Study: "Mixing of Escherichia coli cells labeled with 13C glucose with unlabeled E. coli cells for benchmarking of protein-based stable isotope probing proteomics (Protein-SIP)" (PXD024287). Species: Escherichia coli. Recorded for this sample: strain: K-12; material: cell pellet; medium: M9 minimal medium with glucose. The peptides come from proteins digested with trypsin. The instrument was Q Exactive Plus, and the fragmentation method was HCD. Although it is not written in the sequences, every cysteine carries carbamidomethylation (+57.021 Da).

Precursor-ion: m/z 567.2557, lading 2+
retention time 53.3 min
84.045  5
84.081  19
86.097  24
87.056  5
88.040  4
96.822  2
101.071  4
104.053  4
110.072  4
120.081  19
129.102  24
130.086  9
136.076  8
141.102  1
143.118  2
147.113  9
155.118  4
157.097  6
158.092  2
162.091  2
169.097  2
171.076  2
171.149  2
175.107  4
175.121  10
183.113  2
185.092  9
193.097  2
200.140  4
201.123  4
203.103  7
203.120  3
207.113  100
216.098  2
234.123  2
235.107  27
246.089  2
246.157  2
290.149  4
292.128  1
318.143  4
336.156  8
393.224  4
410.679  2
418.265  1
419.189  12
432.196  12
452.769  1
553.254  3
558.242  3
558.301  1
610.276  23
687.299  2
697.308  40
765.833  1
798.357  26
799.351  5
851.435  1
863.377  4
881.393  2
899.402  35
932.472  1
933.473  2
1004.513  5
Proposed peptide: SFTTSGCFAR
Confidence in the match: 99%
Could also be: none
PTMs: only the fixed ones
Calculated mass: 1132.4971 Da
Precursor error: -0.3 ppm
Bond coverage: 8 of 9
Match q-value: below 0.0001
Protein: Isochorismate synthase EntC (entC, P0AEJ3)
Precursor neutral mass: 1132.497 Da
Order not fixed by the main ion series: S1-F2
Interpreted peaks: [(120.081, "imm F"), (158.092, "y1-NH3"), (175.107, "internal-TT-CO"), (175.121, "y1"), (185.092, "internal-TT-H2O"), (203.103, "internal-TT"), (207.113, "a2"), (235.107, "b2"), (246.157, "y2"), (318.143, "b3-H2O"), (336.156, "b3"), (393.224, "y3"), (419.189, "b4-H2O"), (553.254, "y4"), (610.276, "y5"), (697.308, "y6"), (798.357, "y7"), (881.393, "y8-H2O"), (899.402, "y8")]